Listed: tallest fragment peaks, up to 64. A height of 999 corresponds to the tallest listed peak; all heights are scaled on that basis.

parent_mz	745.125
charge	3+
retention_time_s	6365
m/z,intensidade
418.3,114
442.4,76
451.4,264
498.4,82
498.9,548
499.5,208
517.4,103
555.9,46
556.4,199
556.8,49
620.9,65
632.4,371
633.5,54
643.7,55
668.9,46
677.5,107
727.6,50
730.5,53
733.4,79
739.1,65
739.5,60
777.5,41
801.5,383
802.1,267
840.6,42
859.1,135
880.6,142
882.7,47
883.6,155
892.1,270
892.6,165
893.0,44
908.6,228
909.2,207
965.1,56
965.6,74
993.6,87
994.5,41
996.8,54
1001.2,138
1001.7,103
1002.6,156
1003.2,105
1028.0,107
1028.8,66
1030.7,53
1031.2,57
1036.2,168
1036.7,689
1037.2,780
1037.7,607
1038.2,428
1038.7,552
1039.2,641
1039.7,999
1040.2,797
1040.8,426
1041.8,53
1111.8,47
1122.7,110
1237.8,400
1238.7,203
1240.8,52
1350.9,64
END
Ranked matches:
#1 [+304.2071]-LVDTFLEDIK[+304.2071]K[+304.2071] - high, 99%
PTMs: a TMTpro tag on the N-terminus, a TMTpro tag on K10 and a TMTpro tag on K11
Elemental formula: C85[13C]21H176N16[15N]6O28
Theoretical neutral mass: 2232.3551 Da
Matched intensity: 34%
Bonds covered: 10 of 10
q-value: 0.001
Protein: Alpha-1-antitrypsin (LOC701220, A0A5F8ANV5)
Species: Macaca mulatta
Precursor neutral mass: 2232.353 Da
Residues whose order the peaks leave open: none
Fragment ions: 498.9 = y3^2+, 1237.8 = b8, 801.5 = y8^2+, 632.4 = b3, 892.1 = b10^2+, 451.4 = y1, 908.6 = y10^2+, 1238.7 = b8 M+1, 556.4 = y4^2+, 883.6 = y2, 880.6 = b5, 859.1 = y9^2+, 418.3 = b1, 1122.7 = b7, 677.5 = y6^2+, 517.4 = b2, 993.6 = b6, 733.4 = b4, 442.4 = y2^2+, 620.9 = y5^2+, 1350.9 = b9, 633.5 = b3 M+1, 996.8 = y3, 1240.8 = y5, 1111.8 = y4, 994.5 = b6 M+1

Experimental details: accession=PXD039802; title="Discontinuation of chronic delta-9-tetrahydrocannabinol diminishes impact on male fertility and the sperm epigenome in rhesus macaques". The analysed material came from Macaca mulatta. Sample conditions: run type: fraction series; material: seminal fluid; mixed conditions: pre-THC, moderate THC, heavy THC and post-discontinuation samples plus pooled reference. Protease for the digest: trypsin. The mass spectrometer used for acquisition was Orbitrap Fusion. Expect fragment mass errors of up to 0.5 m/z.